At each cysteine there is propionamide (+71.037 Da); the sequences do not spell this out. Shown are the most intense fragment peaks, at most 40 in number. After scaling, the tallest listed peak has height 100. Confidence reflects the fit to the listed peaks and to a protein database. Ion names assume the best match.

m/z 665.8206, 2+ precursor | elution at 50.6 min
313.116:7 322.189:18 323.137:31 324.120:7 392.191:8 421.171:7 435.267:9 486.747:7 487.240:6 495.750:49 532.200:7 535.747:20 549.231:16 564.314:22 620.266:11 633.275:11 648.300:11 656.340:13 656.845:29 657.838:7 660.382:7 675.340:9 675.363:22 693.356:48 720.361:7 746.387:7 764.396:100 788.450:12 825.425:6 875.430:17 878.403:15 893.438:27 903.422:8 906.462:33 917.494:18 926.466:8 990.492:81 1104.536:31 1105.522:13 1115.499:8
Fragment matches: 322.189 (y2+ +FR) | 564.314 (y4+ +EL) | 693.356 (y5+ +E) | 764.396 (y6+ +A) | 893.438 (y7+ +E) | 990.492 (y8+ +P) | 495.750 (y8++) | 1104.536 (y9+ +N) | 746.387 (y6-H2O+) | 875.430 (y7-H2O+) | 486.747 (y8-H2O++) | 487.240 (y8-NH3++) | 323.137 (b3-H2O+) | 324.120 (b3-NH3+) | 421.171 (b4-NH3+) | 549.231 (b5-H2O+) | 620.266 (b6-H2O+)
Suggested sequence: EPNPEAEELFR (very strong, 99%)
Mass error: +4.9 ppm
Matched intensity: 63%
Bond coverage: 7 of 10
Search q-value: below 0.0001
From protein: Ryanodine receptor 2 (RYR2, Q92736)
Location: 3387-3397
Observed mass: 1329.627 Da

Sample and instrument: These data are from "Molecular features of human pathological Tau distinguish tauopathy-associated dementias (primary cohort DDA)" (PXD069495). The sample was prepared from Homo sapiens. Sample conditions: material: cerebral cortex; clinical group: chronic traumatic encephalopathy; extract: sarkosyl-insoluble fraction. Digestion enzyme: trypsin. The mass spectrometer used for acquisition was timsTOF Pro.